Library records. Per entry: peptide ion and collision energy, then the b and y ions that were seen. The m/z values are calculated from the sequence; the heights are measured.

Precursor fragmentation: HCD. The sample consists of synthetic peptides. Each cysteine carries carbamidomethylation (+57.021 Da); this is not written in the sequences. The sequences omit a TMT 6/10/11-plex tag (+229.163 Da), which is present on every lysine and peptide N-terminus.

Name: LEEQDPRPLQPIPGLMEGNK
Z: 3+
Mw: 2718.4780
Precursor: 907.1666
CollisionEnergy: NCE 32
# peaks
343.254 Th / 4 "b1"
376.276 Th / 3 "y1"
472.297 Th / 3 "b2"
537.794 Th / 2 "y8^2+"
547.340 Th / 4 "y3"
601.339 Th / 3 "b3"
676.383 Th / 1 "y4"
729.398 Th / 2 "b4"
807.423 Th / 2 "y5"
823.459 Th / 2 "b12^2+"
844.425 Th / 69 "b5"
938.537 Th / 100 "y15^2+"
1074.582 Th / 7 "y8"
1284.718 Th / 2 "y10"

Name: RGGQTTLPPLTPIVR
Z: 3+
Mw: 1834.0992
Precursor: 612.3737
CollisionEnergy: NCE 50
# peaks
175.119 Th / 100 "y1"
193.639 Th / 6 "b1^2+"
222.150 Th / 4 "b2^2+"
242.666 Th / 6 "y4^2+"
250.661 Th / 14 "b3^2+"
274.187 Th / 19 "y2"
314.690 Th / 23 "b4^2+"
365.214 Th / 52 "b5^2+"
386.271 Th / 23 "b1"
387.271 Th / 11 "y3"
415.738 Th / 28 "b6^2+"
472.280 Th / 20 "b7^2+"
484.324 Th / 77 "y4"
500.314 Th / 57 "b3"
520.806 Th / 6 "b8^2+"
585.372 Th / 39 "y5"
628.373 Th / 18 "b4"
698.456 Th / 35 "y6"
729.421 Th / 17 "b5"
795.509 Th / 73 "y7"
830.468 Th / 23 "b6"
892.561 Th / 34 "y8"
943.552 Th / 7 "b7"
1005.646 Th / 2 "y9"

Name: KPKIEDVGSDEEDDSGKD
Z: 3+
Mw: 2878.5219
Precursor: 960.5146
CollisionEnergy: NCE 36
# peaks
294.218 Th / 2 "b1^2+"
491.303 Th / 7 "y2"
521.373 Th / 12 "b3^2+"
548.324 Th / 10 "y3"
577.915 Th / 8 "b4^2+"
587.428 Th / 52 "b1"
635.356 Th / 49 "y4"
642.436 Th / 15 "b5^2+"
699.950 Th / 100 "b6^2+"
749.484 Th / 8 "b7^2+"
750.383 Th / 23 "y5"
777.995 Th / 6 "b8^2+"
821.511 Th / 3 "b9^2+"
865.410 Th / 10 "y6"
879.024 Th / 28 "b10^2+"
943.546 Th / 7 "b11^2+"
994.453 Th / 6 "y7"
1008.067 Th / 4 "b12^2+"
1065.580 Th / 8 "b13^2+"
1123.094 Th / 8 "b14^2+"
1147.058 Th / 9 "y17^2+"
1238.522 Th / 4 "y9"
1382.576 Th / 10 "y11"
1398.892 Th / 5 "b6"
1481.644 Th / 10 "y12"

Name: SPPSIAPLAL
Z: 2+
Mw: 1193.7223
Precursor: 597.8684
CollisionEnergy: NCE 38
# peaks
132.102 Th / 7 "y1"
203.139 Th / 10 "y2"
316.223 Th / 2 "y3"
317.202 Th / 18 "b1"
413.276 Th / 16 "y4"
484.313 Th / 1 "y5"
598.340 Th / 51 "b4"
684.429 Th / 4 "y7"
711.424 Th / 50 "b5"
782.461 Th / 100 "b6"
992.598 Th / 3 "b8"

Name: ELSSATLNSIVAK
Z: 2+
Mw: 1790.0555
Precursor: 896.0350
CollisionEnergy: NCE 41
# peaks
359.213 Th / 100 "b1"
376.276 Th / 57 "y1"
447.313 Th / 57 "y2"
472.297 Th / 41 "b2"
546.381 Th / 34 "y3"
559.329 Th / 35 "b3"
646.361 Th / 36 "b4"
659.465 Th / 8 "y4"
717.398 Th / 35 "b5"
746.497 Th / 10 "y5"
818.446 Th / 36 "b6"
860.540 Th / 9 "y6"
931.530 Th / 12 "b7"
973.624 Th / 4 "y7"
1045.573 Th / 15 "b8"
1074.672 Th / 3 "y8"
1132.605 Th / 13 "b9"
1145.709 Th / 1 "y9"
1232.741 Th / 1 "y10"
1245.689 Th / 3 "b10"
1319.773 Th / 1 "y11"
1344.757 Th / 2 "b11"

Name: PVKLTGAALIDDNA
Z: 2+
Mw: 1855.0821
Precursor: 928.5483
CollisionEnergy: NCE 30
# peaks
204.098 Th / 3 "y2"
319.125 Th / 1 "y3"
426.291 Th / 3 "b2"
434.152 Th / 2 "y4"
547.236 Th / 3 "y5"
563.373 Th / 22 "b7^2+"
598.892 Th / 61 "b8^2+"
655.434 Th / 100 "b9^2+"
660.320 Th / 2 "y6"
711.976 Th / 53 "b10^2+"
731.357 Th / 1 "y7"
769.490 Th / 64 "b11^2+"
783.549 Th / 5 "b3"
827.003 Th / 80 "b12^2+"
884.024 Th / 37 "b13^2+"
896.633 Th / 4 "b4"
997.681 Th / 5 "b5"
1054.703 Th / 2 "b6"
1125.740 Th / 7 "b7"
1196.777 Th / 10 "b8"
1309.861 Th / 9 "b9"
1422.945 Th / 4 "b10"
1430.805 Th / 1 "y12"
1537.972 Th / 2 "b11"